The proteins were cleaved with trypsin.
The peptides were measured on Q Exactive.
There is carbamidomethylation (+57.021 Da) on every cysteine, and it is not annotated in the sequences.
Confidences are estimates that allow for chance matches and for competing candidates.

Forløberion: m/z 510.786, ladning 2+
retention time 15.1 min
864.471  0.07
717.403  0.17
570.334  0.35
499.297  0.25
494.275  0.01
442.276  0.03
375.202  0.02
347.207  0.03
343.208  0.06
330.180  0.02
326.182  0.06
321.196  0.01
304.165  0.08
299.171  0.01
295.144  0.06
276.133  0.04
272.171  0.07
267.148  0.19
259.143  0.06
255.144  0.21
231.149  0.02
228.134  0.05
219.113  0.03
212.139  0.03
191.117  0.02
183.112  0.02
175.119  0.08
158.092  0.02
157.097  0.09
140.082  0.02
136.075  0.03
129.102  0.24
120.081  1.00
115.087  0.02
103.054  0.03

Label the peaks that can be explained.
120.081 -> F immonium | 570.334 -> y6 | 499.297 -> y5 | 129.102 -> a2 | 255.144 -> y2-NH3 | 267.148 -> internal FF-CO | 717.403 -> y7 | 157.097 -> b2 | 304.165 -> b3 | 175.119 -> y1 | 272.171 -> y2 | 864.471 -> y8 | 295.144 -> internal FF | 343.208 -> y3 | 326.182 -> y3-NH3 | 228.134 -> internal AGV | 276.133 -> internal FAG | 219.113 -> internal FA | 442.276 -> y4 | 191.117 -> internal FA-CO | 158.092 -> y1-NH3 | 375.202 -> internal FAGV | 299.171 -> internal AGVA

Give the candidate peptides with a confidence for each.
GVFFAGVAPR (prob. 99%)

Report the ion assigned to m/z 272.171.
m/z: 272.171 | Ion: y2 | Description: the last 2 residues (PR), charge 1+

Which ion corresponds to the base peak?
m/z 120.081: F immonium, the immonium ion of phenylalanine.

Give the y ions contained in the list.
y1, y2, y3, y4, y5, y6, y7 and y8.